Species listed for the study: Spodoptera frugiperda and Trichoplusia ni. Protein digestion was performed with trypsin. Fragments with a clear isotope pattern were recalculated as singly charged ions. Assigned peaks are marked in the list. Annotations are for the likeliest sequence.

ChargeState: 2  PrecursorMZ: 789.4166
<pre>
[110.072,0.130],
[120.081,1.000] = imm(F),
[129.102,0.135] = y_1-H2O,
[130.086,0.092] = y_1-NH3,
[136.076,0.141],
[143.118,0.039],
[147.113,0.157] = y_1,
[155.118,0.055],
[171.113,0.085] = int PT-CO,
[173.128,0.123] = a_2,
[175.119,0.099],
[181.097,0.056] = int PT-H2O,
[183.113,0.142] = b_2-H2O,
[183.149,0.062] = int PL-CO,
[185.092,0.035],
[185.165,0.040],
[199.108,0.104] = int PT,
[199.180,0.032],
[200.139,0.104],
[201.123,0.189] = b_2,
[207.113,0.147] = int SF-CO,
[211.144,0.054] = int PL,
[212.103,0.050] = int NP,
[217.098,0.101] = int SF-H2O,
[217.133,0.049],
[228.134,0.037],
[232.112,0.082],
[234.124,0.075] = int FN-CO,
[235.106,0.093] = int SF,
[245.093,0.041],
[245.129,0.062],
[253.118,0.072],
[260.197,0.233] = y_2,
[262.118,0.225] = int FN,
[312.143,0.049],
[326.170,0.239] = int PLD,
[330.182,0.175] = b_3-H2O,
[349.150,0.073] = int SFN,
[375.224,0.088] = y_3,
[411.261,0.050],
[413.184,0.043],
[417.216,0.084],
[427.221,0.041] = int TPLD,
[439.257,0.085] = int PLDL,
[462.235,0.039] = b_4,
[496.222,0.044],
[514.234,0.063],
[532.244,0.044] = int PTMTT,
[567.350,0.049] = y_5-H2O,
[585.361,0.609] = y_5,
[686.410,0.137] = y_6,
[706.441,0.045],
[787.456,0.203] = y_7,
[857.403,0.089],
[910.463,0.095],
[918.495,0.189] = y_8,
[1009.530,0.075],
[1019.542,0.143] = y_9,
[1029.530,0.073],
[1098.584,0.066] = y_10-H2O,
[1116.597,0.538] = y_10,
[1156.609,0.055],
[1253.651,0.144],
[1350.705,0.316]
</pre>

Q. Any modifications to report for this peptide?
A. No modifications to list.

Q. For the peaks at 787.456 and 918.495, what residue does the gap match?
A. Peak-to-peak difference 131.039; matches methionine (M), residue mass 131.040.

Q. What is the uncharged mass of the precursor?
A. Neutral mass: 1576.819 Da; formula: (m/z − 1.00728) × 2.

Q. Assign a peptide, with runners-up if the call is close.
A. LSFNPTMTTPLDLK 0.99